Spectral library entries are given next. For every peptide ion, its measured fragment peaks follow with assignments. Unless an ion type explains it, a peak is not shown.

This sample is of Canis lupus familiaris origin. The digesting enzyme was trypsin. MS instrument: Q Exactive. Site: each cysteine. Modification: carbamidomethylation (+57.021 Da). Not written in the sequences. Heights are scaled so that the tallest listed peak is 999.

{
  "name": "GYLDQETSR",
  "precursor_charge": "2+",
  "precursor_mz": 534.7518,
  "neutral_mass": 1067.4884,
  "data": [[136.076, 999, "imm. Y"], [193.097, 974, "a2"], [201.122, 40, "internal LD-CO"], [221.092, 425, "b2"], [229.118, 44, "internal LD"], [262.148, 44, "y2"], [334.177, 60, "b3"], [363.198, 65, "y3"], [492.242, 225, "y4"], [603.273, 77, "y5-NH3"], [620.298, 516, "y5"], [718.304, 55, "y6-NH3"], [735.327, 817, "y6"], [848.411, 495, "y7"]]
}
Chance of being right: 99%

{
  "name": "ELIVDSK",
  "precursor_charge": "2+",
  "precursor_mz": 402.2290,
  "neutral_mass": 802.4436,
  "data": [[129.102, 210, "y1-H2O"], [130.087, 80, "y1-NH3"], [147.113, 143, "y1"], [185.165, 144, "internal IV-CO"], [203.066, 19, "internal DS"], [213.159, 98, "internal IV"], [215.105, 16, "internal VD"], [215.139, 412, "a2"], [216.134, 139, "y2-H2O"], [225.123, 95, "b2-H2O"], [234.145, 999, "y2"], [243.134, 111, "b2"], [281.166, 73, "y5++"], [302.133, 13, "internal VDS"], [328.187, 68, "internal IVD"], [331.161, 70, "y3-H2O"], [332.145, 24, "y3-NH3"], [338.207, 102, "b3-H2O"], [349.172, 716, "y3"], [430.232, 60, "y4-H2O"], [448.240, 798, "y4"], [543.314, 37, "y5-H2O"], [561.325, 468, "y5"], [674.412, 24, "y6"]]
}
Chance of being right: 99%

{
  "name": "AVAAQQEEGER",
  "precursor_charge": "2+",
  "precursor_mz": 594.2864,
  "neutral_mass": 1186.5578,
  "data": [[115.087, 94, "internal AA-CO"], [143.082, 148, "internal AA"], [143.118, 999, "a2"], [171.113, 822, "b2"], [175.119, 131, "y1"], [200.103, 91, "internal AQ"], [224.139, 13, "b3-H2O"], [242.150, 583, "b3"], [257.125, 47, "internal QQ"], [271.141, 89, "internal AAQ"], [285.193, 78, "a4"], [304.163, 16, "y2"], [313.189, 117, "b4"], [328.163, 17, "internal AQQ"], [361.184, 264, "y3"], [399.198, 13, "internal AAQQ"], [429.192, 239, "y7-H2O++"], [438.198, 46, "y7++"], [441.245, 16, "b5"], [465.204, 54, "y8-NH3++"], [472.219, 16, "y4-H2O"], [473.716, 27, "y8++"], [490.227, 227, "y4"], [601.263, 51, "y5-H2O"], [619.270, 332, "y5"], [729.317, 111, "y6-H2O"], [730.304, 115, "y6-NH3"], [747.328, 588, "y6"], [857.373, 93, "y7-H2O"], [858.359, 256, "y7-NH3"], [875.387, 475, "y7"], [929.404, 15, "y8-NH3"], [946.424, 543, "y8"], [999.448, 15, "y9-H2O"], [1000.436, 59, "y9-NH3"], [1017.463, 863, "y9"]]
}
Chance of being right: 99%